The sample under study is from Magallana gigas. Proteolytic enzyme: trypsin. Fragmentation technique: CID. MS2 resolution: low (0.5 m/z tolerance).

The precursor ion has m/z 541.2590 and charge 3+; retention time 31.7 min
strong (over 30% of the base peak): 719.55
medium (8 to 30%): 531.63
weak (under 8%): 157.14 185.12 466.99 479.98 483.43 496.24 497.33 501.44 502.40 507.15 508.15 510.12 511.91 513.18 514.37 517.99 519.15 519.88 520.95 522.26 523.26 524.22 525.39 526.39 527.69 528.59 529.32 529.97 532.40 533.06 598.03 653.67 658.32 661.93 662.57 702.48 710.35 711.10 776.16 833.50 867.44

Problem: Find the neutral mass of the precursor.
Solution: Computed: 1620.755 Da. Method: (m/z − 1.00728) × 3.

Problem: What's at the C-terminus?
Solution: R, that is, arginine.

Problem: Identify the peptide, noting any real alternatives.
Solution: {"ALDQDFTEENRQR": 0.99}

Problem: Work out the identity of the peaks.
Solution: 719.55 -> y11^2+, 531.63 -> y8-18^2+ or y8-17^2+, 661.93 -> y10^2+, 598.03 -> y9^2+, 479.98 -> y11^3+

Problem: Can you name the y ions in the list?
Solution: y9, y10 and y11.

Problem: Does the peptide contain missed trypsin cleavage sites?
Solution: 1, located after R11.